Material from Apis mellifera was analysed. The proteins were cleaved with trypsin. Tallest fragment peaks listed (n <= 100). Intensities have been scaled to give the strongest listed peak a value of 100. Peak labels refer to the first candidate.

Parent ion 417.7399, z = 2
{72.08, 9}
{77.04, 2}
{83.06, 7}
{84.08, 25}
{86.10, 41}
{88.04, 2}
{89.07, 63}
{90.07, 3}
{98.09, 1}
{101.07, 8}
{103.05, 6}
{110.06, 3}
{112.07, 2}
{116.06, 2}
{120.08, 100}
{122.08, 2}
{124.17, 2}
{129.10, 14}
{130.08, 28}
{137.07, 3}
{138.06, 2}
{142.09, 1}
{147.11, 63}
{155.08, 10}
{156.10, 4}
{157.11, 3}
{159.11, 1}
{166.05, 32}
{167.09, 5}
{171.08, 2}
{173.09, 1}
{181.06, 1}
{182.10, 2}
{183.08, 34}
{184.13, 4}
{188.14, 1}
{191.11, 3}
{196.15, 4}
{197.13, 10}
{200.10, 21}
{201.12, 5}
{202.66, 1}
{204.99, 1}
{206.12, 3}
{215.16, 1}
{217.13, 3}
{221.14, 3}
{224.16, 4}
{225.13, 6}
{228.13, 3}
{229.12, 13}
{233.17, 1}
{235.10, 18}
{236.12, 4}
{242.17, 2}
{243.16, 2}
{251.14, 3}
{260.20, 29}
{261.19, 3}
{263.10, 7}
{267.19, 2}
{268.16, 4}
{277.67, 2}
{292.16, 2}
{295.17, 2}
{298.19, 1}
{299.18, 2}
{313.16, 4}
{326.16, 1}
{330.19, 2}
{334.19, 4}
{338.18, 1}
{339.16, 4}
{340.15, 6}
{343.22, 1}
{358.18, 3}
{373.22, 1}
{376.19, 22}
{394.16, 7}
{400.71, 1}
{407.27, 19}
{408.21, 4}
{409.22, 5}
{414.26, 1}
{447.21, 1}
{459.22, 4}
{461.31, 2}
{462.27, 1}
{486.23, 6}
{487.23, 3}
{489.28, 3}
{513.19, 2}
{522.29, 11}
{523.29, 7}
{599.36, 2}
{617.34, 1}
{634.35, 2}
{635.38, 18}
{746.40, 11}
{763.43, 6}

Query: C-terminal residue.
Lysine, written K.

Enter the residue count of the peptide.
The peptide is 7 residues long.

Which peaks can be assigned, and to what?
y1: 147.11
y2: 260.20
y3: 407.27
y4: 522.29
y5: 635.38
y6: 763.43
b2: 200.10
y1-H2O: 129.10
y1-NH3: 130.08
y6-H2O 2+: 373.22
int. LD-CO: 201.12
int. LD: 229.12
int. DF-CO: 235.10
int. DF: 263.10
int. LDF: 376.19
imm. K-NH3: 84.08
imm. L/I: 86.10
imm. D: 88.04
imm. Q: 101.07
y4 iso1: 523.29

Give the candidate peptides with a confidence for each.
* AQLDFLK [99%]

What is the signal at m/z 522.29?
You are looking at y4 at m/z 522.29, which corresponds to the last 4 residues (DFLK), charge 1+.

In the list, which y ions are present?
y1, y2, y3, y4, y5 and y6.

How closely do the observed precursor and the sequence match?
Computed m/z 417.7396, giving +0.7 ppm error.

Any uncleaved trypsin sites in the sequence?
Zero.